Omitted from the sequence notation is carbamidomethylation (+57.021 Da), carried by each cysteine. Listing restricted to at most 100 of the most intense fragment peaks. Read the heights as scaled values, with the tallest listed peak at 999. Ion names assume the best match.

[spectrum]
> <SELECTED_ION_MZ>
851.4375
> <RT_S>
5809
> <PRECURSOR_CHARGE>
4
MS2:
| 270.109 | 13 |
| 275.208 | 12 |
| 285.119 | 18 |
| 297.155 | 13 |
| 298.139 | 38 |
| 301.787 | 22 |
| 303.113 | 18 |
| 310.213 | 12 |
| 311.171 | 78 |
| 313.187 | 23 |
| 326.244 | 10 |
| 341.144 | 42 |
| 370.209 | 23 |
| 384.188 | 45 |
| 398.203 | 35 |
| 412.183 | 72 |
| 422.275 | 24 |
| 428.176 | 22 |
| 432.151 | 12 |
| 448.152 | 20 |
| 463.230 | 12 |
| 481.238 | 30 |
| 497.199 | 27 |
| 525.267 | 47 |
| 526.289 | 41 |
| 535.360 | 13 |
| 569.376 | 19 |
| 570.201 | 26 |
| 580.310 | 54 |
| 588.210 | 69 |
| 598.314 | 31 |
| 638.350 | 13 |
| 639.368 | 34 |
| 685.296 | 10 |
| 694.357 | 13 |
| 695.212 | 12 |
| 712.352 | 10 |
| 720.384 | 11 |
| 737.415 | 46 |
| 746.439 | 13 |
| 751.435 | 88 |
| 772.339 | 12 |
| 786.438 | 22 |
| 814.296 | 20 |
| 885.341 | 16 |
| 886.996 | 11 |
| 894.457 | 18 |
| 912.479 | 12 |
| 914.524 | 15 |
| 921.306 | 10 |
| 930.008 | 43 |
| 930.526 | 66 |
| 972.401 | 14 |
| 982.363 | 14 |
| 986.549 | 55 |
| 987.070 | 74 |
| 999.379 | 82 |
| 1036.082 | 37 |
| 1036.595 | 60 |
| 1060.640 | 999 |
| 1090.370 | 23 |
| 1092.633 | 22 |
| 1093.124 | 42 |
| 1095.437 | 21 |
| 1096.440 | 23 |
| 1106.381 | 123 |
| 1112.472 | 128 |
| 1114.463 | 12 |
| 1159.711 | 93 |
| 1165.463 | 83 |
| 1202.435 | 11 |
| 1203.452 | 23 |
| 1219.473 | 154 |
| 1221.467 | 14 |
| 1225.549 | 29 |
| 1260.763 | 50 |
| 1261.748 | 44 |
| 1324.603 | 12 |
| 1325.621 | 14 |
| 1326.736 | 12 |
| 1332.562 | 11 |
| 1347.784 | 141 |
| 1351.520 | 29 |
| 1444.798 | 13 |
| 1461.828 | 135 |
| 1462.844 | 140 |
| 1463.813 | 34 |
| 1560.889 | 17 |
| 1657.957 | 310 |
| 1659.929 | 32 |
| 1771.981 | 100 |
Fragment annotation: 1060.640 (y9), 1657.957 (y15), 1219.473 (b11), 1347.784 (y12), 1461.828 (y13), 1106.381 (b10), 1771.981 (y16), 1159.711 (y10), 751.435 (y6), 311.171 (internal-NPV), 986.549 (y18²⁺), 1260.763 (y11), 930.008 (y17²⁺), 526.289 (internal-PIVSE), 1036.082 (y19²⁺), 398.203 (internal-SNPV), 639.368 (internal-PIVSEI), 598.314 (internal-PVNSTV), 422.275 (y3), 428.176 (internal-P[Oxidation]EAN), 1092.633 (y20²⁺), 448.152 (internal-CAES), 303.113 (b3), 1560.889 (y14), 1444.798 (y13-NH3), 535.360 (y4), 310.213 (internal-VPI), 432.151 (b4), 275.208 (y2), 1332.562 (b12), 1202.435 (b11-NH3), 921.306 (b8), 326.244 (internal-ILV)
Interpretation: ACAESCP[Oxidation]EANILVISNPVNSTVPIVSEIFKK (about even)
Measured neutral mass: 3401.721 Da

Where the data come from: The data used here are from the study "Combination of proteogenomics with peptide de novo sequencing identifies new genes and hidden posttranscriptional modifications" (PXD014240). The sample under study is from Sordaria macrospora. Sample conditions: strain: R19027 (wild type); genotype: wild type; genome: PRJNA391581; material: mycelium; time: 7 days; medium: BMM liquid medium; method: trypsin digestion, pH 8. Protease: trypsin.